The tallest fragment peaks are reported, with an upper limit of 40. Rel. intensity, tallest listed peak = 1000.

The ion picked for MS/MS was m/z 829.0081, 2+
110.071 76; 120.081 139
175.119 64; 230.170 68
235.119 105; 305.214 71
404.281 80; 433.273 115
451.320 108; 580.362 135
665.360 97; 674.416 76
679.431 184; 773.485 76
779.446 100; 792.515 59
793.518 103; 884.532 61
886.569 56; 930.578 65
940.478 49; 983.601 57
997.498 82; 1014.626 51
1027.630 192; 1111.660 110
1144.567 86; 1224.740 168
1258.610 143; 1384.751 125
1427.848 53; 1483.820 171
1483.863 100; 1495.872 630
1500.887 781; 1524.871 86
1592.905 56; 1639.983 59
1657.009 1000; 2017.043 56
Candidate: (tmtpro)-QIQVLQVQLQR
Est. probability: 0.90
Could also be: none
Calculated monoisotopic mass: 1656.0007 Da; Precursor mass error: +0.6 ppm; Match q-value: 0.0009; Order taken from the database: V7-Q10
Fragment annotation:
175.12 y1
305.21 cleaved tag
433.27 b1
674.42 b3
773.49 b4
884.53 y7
886.57 b5
983.60 y8
1014.63 b6
1111.66 y9
1224.74 y10
1657.01 precursor

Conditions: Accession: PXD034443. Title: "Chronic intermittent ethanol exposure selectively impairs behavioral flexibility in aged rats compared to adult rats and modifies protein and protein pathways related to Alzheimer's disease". Sample origin: Rattus norvegicus. Sample details: material: hippocampus; time: young adult (8 weeks old at start); tmt mix: ethanol gavage and water gavage rats; fraction: 12. Proteins were subjected to digestion with trypsin. The peptides were measured on Q Exactive HF.